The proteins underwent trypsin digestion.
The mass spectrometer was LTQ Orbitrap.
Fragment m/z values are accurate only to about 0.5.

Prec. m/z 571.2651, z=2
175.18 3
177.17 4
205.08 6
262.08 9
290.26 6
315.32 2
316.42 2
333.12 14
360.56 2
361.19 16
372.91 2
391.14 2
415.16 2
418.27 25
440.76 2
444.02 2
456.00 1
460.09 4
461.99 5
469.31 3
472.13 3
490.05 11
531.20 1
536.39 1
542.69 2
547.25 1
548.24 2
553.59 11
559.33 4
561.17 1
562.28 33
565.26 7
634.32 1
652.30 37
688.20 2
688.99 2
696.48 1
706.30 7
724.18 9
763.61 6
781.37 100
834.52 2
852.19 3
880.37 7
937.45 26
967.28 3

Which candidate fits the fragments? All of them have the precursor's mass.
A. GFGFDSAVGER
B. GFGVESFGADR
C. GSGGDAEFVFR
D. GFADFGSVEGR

Candidate B, GFGVESFGADR.

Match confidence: almost certain, 99%
Marked peaks:
175.18 → y1+
177.17 → a2+
205.08 → b2+
262.08 → b3+
290.26 → y2+
333.12 → a4+
361.19 → y3+ or b4+
418.27 → y4+
469.31 → y9++
472.13 → b5-H2O+
490.05 → b5+
547.25 → y5-H2O+
548.24 → y5-NH3+
559.33 → b6-H2O+
562.28 → precursor-H2O++
565.26 → y5+
634.32 → y6-H2O+
652.30 → y6+
706.30 → b7-H2O+
724.18 → b7+
781.37 → y7+
834.52 → b9-H2O+
880.37 → y8+
937.45 → y9+
967.28 → b10+